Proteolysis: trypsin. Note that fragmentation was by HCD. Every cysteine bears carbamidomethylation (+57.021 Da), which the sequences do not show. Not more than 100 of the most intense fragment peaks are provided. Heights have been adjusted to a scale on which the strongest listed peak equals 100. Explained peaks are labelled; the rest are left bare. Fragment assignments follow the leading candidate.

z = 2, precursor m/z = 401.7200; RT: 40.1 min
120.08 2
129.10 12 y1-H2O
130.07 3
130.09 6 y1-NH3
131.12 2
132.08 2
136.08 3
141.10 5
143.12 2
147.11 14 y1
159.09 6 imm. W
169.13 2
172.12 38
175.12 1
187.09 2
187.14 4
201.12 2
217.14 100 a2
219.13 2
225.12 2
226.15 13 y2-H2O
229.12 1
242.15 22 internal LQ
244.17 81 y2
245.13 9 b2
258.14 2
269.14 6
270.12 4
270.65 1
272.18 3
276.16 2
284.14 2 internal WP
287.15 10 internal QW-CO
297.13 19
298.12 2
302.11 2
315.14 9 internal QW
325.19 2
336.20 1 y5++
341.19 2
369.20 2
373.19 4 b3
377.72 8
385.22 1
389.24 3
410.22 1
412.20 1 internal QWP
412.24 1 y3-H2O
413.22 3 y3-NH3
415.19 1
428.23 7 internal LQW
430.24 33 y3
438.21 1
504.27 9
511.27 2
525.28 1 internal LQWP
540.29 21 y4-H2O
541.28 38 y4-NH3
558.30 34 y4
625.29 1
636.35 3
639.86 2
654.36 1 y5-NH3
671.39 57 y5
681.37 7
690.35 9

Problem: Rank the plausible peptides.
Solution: MLQWPK
Chance of being right: 90%

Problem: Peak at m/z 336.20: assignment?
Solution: You are looking at y5++ at m/z 336.20, which corresponds to the last 5 residues (LQWPK), charge 2+.

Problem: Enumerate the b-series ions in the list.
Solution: b2 and b3.